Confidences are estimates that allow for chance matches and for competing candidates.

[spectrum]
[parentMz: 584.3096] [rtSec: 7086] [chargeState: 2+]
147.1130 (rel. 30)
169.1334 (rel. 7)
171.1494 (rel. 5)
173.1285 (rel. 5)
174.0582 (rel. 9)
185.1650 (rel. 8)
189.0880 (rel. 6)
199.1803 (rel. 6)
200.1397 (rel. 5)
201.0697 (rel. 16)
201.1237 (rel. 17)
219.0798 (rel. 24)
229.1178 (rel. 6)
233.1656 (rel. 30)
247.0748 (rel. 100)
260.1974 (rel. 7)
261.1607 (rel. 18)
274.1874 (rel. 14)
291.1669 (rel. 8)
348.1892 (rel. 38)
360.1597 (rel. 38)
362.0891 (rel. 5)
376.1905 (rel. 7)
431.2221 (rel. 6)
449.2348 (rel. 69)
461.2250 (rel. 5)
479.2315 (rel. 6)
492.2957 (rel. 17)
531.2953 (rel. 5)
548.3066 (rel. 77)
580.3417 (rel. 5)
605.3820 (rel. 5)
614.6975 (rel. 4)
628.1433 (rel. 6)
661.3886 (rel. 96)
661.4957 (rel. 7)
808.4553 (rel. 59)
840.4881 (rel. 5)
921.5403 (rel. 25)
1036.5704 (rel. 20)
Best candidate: MDLFIVTGGSK
Match probability: 99%
Other candidates: none found
PTMs: none
Molecular formula: C52H86N12O16S
Matched intensity: 81%
Bond coverage: 9 of 10
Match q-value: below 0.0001
Protein's organism: Bdellovibrio bacteriovorus
Neutral mass: 1166.605 Da
What each peak is: 147.1130 y1; 291.1669 y3; 348.1892 y4; 449.2348 y5; 548.3066 y6; 661.3886 y7; 808.4553 y8; 921.5403 y9; 1036.5704 y10; 247.0748 b2; 360.1597 b3; 431.2221 y5-H2O; 219.0798 a2; 173.1285 int(VT-CO); 201.1237 int(VT); 229.1178 int(DL); 233.1656 int(LF-CO); 261.1607 int(LF); 376.1905 int(DLF)

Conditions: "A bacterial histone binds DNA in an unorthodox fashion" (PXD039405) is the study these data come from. The sample: organism: Bdellovibrio bacteriovorus; material: cells; extract: whole cell extract; method: Q Exactive, HCD, 120 min gradient. Digestion: trypsin. Fragmentation was carried out by HCD.